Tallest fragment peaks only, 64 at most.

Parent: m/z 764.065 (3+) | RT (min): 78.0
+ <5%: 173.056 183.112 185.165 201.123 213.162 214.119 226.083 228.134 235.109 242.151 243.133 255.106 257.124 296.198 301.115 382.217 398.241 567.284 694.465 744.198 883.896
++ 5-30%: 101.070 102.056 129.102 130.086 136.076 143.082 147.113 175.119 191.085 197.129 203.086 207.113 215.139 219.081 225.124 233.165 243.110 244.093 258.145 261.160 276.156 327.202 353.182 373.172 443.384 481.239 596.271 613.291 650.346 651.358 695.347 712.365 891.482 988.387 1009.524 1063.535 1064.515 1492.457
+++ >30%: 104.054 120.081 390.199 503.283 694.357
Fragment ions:
* 147.11 = y1
* 276.16 = y2
* 390.20 = y3
* 503.28 = y4
* 650.35 = y5
* 382.22 = y6 2+
* 891.48 = y8
* 1063.54 = y10
* 243.13 = b2
* 613.29 = b6
* 712.37 = b7
* 129.10 = y1-H2O
* 130.09 = y1-NH3
* 258.15 = y2-H2O
* 373.17 = y3-NH3
* 225.12 = b2-H2O
* 353.18 = b4-H2O
* 481.24 = b5-H2O
* 596.27 = b6-NH3
* 694.36 = b7-H2O
* 695.35 = b7-NH3
* 102.06 = a1
* 215.14 = a2
* 173.06 = int(GD)
* 183.11 = int(IS-H2O)
* 191.09 = int(SM-CO)
* 201.12 = int(IS)
* 203.09 = int(MA)
* 214.12 = int(NV)
* 219.08 = int(SM)
* 226.08 = int(NE-H2O)
* 228.13 = int(IN)
* 233.17 = int(LF-CO)
* 242.15 = int(LGA)
* 243.11 = int(QN)
* 244.09 = int(NE)
* 257.12 = int(GAQ)
* 261.16 = int(LF)
* 301.12 = int(AGDG)
* 327.20 = int(NVL)
* 101.07 = imm. Q
* 104.05 = imm. M
* 120.08 = imm. F
Assignment: ELGAQNVLISMAGDGALFINEK - almost certain
Modifications: none
Monoisotopic mass: 2289.1675 Da
Share of listed intensity explained: 82%
Bond coverage: 11 of 21
Protein match: 1-phosphofructokinase (fruK, A0A0B7GSE7)
Precursor neutral mass: 2289.173 Da

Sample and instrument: The sample: material: cell pellet. Digestion: trypsin. Acquisition was done on Q Exactive.